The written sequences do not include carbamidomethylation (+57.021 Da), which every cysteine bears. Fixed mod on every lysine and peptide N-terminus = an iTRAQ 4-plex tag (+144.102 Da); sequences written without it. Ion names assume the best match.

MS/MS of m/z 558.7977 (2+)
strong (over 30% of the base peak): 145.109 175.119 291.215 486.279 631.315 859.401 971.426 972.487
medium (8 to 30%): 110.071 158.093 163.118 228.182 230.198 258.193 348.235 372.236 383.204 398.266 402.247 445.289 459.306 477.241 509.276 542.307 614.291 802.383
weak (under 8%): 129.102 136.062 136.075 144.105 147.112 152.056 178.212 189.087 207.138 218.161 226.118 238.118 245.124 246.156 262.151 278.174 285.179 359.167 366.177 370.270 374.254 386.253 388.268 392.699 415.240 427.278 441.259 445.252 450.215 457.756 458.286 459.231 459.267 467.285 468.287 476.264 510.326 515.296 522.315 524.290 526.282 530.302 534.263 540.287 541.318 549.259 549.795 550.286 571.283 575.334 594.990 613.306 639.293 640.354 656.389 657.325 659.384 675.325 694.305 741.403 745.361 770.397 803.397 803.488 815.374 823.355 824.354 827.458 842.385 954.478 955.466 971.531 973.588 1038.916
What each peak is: y1 = 175.119, y2 = 262.151, y4 = 477.241, y5 = 534.263, y6 = 631.315, y7 = 745.361, y8 = 802.383, y9 = 859.401, b1 = 258.193, b3 = 372.236, b4 = 486.279, b6 = 640.354, b7 = 741.403, y1-NH3 = 158.093, y2-NH3 = 245.124, y3-NH3 = 359.167, y4-H2O = 459.231, y6-H2O = 613.306, y6-NH3 = 614.291, a1 = 230.198, a4 = 458.286, precursor-H2O 2+ = 549.795, precursor-NH3 2+ = 550.286, whole tag = 145.109
Candidate: LGGNPGTNSR
Assignment confidence: very high
Molecular formula: C42[13C]3H77N16[15N]O16 | Theoretical neutral mass: 1115.5805 Da | Error: +0.3 ppm | Protein match: SWI/SNF-related matrix-associated actin-dependent regulator of chromatin subfamily E member 1 (Smarce1, O54941) | Organism: Mus musculus | Precursor neutral mass: 1115.581 Da | Residues the ladder does not order: none

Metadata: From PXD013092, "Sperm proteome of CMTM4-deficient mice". Material from Mus musculus was analysed. The sample was digested using trypsin. The mass spectrometer was Q Exactive.